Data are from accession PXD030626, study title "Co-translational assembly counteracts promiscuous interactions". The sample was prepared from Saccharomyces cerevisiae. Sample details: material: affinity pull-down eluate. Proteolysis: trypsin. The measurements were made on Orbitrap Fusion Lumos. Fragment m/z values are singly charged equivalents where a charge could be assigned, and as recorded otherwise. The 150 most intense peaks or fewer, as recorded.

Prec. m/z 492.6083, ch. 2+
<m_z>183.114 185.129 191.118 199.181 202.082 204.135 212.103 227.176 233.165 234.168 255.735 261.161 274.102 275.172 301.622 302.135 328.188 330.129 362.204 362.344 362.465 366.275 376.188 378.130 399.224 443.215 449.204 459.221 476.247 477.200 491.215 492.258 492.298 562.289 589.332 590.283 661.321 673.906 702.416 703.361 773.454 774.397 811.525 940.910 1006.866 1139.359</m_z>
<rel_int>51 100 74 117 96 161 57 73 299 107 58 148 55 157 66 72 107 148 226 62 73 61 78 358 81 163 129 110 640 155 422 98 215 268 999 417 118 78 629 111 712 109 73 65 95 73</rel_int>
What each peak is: no ion series assigned
Top candidate: no confident match